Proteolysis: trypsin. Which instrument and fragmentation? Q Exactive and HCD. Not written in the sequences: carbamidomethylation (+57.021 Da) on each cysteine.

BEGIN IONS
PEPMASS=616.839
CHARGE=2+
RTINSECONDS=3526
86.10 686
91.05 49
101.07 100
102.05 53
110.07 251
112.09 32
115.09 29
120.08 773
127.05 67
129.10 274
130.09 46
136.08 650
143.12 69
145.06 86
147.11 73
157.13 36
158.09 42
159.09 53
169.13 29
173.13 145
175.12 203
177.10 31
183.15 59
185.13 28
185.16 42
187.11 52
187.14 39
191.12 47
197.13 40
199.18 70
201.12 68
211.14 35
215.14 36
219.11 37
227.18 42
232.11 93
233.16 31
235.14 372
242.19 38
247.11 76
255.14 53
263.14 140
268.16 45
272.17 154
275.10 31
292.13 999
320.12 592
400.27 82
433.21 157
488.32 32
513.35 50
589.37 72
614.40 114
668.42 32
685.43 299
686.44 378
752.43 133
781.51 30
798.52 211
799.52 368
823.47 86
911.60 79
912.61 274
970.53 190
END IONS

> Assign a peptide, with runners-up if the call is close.
YVFAYTVTIR
Estimated probability: 99%

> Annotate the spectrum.
imm F 120.08, imm L/I 86.10, imm Y 136.08, a2 235.14, y1 175.12, y8 970.53, b2 263.14, y6 752.43, y7 823.47, y5 589.37, y1-NH3 158.09, imm R-NH3 112.09, y4 488.32

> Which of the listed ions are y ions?
y1, y4, y5, y6, y7 and y8.

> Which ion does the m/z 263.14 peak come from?
m/z 263.14 = b2; the first 2 residues (YV), charge 1+.

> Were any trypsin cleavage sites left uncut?
No missed cleavages.